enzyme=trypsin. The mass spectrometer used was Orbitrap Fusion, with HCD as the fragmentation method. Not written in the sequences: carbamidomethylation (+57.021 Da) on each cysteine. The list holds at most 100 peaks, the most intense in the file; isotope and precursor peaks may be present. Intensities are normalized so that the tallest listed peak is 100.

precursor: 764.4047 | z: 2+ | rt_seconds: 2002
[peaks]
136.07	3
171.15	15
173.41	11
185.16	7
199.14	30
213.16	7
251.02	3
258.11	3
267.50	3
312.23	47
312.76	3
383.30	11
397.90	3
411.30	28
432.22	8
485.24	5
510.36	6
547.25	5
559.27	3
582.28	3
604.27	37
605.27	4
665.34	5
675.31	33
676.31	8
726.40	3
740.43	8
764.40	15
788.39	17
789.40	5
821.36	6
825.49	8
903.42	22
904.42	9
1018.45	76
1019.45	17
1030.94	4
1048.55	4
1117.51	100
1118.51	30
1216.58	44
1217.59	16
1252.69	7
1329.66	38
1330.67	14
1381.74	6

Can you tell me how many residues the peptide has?
Its length is 14 residues.

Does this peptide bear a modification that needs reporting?
None.

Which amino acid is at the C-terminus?
Q = glutamine.

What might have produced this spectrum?
VVLVVDDLAGDREQ
Confidence: secure
Lower-ranked matches: nothing close

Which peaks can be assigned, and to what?
- y3, 432.22
- y4, 547.25
- y5, 604.27
- y6, 675.31
- y7, 788.39
- y8, 903.42
- y9, 1018.45
- y10, 1117.51
- y10^2, 559.27
- y11, 1216.58
- y12, 1329.66
- y12^2, 665.34
- b2, 199.14
- b3, 312.23
- b4, 411.30
- b5, 510.36
- b7, 740.43
- b12, 1252.69
- b13, 1381.74
- y2-18, 258.11
- a2, 171.15
- a4, 383.30
- VL-28 internal, 185.16
- VL internal, 213.16
- y6 13C, 676.31
- y7 13C, 789.40
- y8 13C, 904.42
- y9 13C, 1019.45
- y10 13C, 1118.51
- y11 13C, 1217.59
- y12 13C, 1330.67

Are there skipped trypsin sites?
No cut occurred after R12, so the count is 1.